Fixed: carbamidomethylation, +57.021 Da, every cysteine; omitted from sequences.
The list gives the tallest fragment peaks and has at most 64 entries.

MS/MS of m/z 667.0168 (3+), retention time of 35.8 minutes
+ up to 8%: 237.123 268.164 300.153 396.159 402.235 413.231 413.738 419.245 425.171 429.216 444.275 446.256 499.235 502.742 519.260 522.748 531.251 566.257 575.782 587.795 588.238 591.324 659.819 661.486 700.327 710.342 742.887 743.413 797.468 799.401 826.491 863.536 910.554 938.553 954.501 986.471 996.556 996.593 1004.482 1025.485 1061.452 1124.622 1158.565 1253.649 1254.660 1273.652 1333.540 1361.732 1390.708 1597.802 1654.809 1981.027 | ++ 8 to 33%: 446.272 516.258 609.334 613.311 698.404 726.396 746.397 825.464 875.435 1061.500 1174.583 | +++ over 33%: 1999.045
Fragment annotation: 446.272: y_4; 609.334: y_5 +Y; 746.397: y_6 +H; 875.435: y_7 +E; 1004.482: y_8 +E; 502.742: y_8++; 1061.500: y_9 +G; 531.251: y_9++; 1174.583: y_10 +I; 587.795: y_10++; 1273.652: y_11 +V; 516.258: b_4; 613.311: b_5 +P; 726.396: b_6 +L; 825.464: b_7 +V; 413.231: b_7++; 938.553: b_8 +I; 1253.649: b_11 +GEE; 1390.708: b_12 +H; 1654.809: b_14 +YT; 591.324: y_5-H2O; 429.216: y_7-H2O++; 986.471: y_8-H2O; 499.235: b_4-NH3; 698.404: a_6; 797.468: a_7; 910.554: a_8; 1999.045: p; 300.153: int(IGE)
Top candidate: RIMDPLVIGEEHYTVAR
Confidence in the match: 0.99
Mods: none; Elemental formula: C88H143N25O26S; Calculated monoisotopic mass: 1998.0357 Da; Bond coverage: 11 of 16; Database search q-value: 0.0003; Precursor neutral mass: 1998.029 Da; Cleavage: one end was not made by the enzyme

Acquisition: The material is from Caulobacter vibrioides NA1000. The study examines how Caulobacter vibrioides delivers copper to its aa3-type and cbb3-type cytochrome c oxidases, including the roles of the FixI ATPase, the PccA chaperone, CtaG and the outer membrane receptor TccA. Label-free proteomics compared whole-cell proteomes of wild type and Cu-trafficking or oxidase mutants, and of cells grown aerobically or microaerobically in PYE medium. Sample conditions: strain: NA1000; material: whole cells. Protein cleavage by trypsin. Measurements were performed with timsTOF Pro as the instrument.